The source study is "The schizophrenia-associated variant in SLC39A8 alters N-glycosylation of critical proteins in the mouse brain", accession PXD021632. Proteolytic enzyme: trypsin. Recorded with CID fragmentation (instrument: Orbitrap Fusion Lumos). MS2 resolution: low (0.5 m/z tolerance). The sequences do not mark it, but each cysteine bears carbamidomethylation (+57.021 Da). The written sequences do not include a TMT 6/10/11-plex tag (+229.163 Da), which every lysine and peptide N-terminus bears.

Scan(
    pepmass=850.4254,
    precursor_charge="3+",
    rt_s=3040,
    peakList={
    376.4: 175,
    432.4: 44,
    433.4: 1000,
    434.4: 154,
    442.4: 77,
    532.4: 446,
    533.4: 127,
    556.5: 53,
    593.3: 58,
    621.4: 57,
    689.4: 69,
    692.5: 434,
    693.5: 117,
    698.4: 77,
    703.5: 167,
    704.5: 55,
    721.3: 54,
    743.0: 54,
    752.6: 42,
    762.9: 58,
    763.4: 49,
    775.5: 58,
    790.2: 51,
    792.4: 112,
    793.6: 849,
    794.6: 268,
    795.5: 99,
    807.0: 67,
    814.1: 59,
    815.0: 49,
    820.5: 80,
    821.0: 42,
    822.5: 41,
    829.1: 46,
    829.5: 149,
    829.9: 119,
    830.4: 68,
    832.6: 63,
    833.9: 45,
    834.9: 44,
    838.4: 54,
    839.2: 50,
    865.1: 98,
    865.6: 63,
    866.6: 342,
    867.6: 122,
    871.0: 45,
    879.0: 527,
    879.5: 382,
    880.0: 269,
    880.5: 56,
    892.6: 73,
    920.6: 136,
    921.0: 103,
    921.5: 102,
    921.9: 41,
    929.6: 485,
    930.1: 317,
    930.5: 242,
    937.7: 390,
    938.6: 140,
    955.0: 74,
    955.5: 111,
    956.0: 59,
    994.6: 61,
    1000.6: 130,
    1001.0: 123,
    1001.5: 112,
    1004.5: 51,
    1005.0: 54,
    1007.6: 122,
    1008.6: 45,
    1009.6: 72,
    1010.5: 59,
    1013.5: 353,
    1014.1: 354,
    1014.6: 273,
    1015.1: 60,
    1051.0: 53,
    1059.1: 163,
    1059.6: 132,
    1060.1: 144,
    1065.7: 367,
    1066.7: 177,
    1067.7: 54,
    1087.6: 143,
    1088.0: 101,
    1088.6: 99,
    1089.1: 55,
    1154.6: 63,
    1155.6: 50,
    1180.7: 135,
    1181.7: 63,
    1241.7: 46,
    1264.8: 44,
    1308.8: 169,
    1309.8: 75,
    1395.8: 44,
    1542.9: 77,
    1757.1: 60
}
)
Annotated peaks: 376.4 y1, 433.4 y2, 434.4 y2 13C, 442.4 b2, 532.4 y3, 533.4 y3 13C, 556.5 b3, 621.4 y9^2+, 689.4 b11-18^2+, 692.5 y4, 693.5 y4 13C, 698.4 b11^2+, 703.5 b4, 704.5 b4 13C, 743.0 y11^2+, 762.9 b12-18^2+, 775.5 y5-18, 793.6 y5, 794.6 y5 13C, 807.0 y13^2+, 820.5 b13-18^2+, 829.5 b13^2+, 866.6 b5, 867.6 b5 13C, 879.0 b14^2+, 892.6 y6, 920.6 b6-17 or b15-18^2+, 929.6 b15^2+, 937.7 b6, 938.6 b6 13C, 994.6 b7, 1000.6 b16-18^2+, 1007.6 y7, 1008.6 y7 13C, 1009.6 b16^2+, 1059.1 b17^2+, 1065.7 b8, 1066.7 b8 13C, 1087.6 b18^2+, 1154.6 y8, 1155.6 y8 13C, 1180.7 b9, 1181.7 b9 13C, 1241.7 y9, 1308.8 b10, 1309.8 b10 13C, 1395.8 b11, 1542.9 b12, 1757.1 b14
Peptide matches:
1. VINFYAGAN[Deamidated]QSM[Oxidation]N[Deamidated]VTCVGK - highly likely, 90%
Mods: deamidation on N9, oxidation on M12 and deamidation on N13
Intensity explained: 63%
Bond coverage: 17 of 18
Stretches of unproven order: V1-I2